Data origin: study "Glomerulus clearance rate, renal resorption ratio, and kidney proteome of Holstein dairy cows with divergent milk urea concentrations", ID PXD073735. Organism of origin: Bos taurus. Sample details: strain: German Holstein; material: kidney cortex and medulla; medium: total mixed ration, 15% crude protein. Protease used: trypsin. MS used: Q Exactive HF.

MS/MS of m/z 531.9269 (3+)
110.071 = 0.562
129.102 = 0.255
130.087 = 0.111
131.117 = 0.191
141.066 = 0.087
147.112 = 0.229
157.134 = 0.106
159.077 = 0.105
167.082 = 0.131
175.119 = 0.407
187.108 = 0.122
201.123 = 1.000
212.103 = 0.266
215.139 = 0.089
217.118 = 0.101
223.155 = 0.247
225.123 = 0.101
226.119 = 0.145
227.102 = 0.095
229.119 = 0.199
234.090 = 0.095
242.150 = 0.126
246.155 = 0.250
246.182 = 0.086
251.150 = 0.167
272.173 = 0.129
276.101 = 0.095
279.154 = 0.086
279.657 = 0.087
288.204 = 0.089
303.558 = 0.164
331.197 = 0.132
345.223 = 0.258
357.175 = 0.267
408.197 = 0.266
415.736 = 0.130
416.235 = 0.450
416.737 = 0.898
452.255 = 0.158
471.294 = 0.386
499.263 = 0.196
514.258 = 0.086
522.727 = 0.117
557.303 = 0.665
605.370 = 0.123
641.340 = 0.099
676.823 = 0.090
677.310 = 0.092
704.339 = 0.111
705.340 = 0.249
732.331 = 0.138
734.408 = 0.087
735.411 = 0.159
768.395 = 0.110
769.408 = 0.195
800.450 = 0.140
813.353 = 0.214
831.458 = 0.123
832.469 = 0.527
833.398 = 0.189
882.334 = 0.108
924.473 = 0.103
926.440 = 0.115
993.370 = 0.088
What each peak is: y1 +K = 147.112, y2 +V = 246.182, y4 +PQ = 471.294, y11++ = 676.823, b2 +LQ = 242.150, y1-H2O = 129.102, y1-NH3 = 130.087, y12-NH3++ = 732.331, b2-NH3 = 225.123, H immonium = 110.071
Assignment: LQNWAHEEDPQVK, 90%
Modifications: none | Share of listed intensity explained: 16% | Backbone bonds with an ion: 4 of 12 | Protein match: Vacuolar protein sorting-associated protein 11 homolog (VPS11, Q24K07)